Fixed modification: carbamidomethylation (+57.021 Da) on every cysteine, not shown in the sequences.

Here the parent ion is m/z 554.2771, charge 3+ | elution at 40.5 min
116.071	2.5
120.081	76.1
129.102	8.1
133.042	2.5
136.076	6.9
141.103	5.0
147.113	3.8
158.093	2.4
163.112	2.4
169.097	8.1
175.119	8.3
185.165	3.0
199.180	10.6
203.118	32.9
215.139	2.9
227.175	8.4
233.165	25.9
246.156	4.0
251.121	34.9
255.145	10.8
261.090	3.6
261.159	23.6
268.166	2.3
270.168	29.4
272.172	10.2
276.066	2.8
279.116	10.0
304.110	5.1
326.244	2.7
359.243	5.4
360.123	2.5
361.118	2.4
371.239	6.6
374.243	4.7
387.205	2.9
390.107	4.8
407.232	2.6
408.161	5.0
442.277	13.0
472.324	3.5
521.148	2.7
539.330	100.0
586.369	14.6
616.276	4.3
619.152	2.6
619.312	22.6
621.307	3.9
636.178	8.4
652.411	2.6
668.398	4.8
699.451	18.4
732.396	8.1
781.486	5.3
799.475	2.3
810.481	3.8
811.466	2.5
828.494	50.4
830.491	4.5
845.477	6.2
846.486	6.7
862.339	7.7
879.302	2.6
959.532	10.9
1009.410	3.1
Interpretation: LICDNMDFIPAVPR (prob. 99%)
Modified residues: only the fixed ones; Elemental formula: C73H117N19O21S2; Precursor error: -1.1 ppm; From protein: Peroxidase (PMEA_00003783, A0AAU9WDK4); Residues: 731-744; Neutral mass: 1659.809 Da; Order taken from the database: D4-N5, M6-D7
Ions assigned: {"120.081": "Imm-F", "133.042": "Imm-C(cam)", "141.103": "PA-CO internal", "158.093": "y1-NH3", "169.097": "PA internal", "175.119": "y1", "199.180": "a2", "227.175": "b2", "233.165": "FI-CO internal", "255.145": "y2-NH3", "261.159": "FI internal", "268.166": "PAV internal", "270.168": "y5 2+", "272.172": "y2", "276.066": "CD internal", "361.118": "DNM internal", "371.239": "y3", "387.205": "b3", "390.107": "CDN internal", "442.277": "y4", "521.148": "CDNM internal", "539.330": "y5", "616.276": "b5", "652.411": "y6", "799.475": "y7", "862.339": "b7", "1009.410": "b8"}
Apparently also in the isolation window: FMELNLLAR/2 at m/z 553.80, with y2 246.156, b2 279.116, y3 359.243, b3 408.161, y4 472.324, y5 586.369, y6 699.451, y7 828.494, y8 959.532

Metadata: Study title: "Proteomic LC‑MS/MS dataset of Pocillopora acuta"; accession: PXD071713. The sample originates from Pocillopora acuta. The sample: material: whole larvae (pool of 10); time: stage 4 settler. The sample was digested using trypsin. For these measurements the instrument was Q Exactive HF and fragmentation was done by HCD.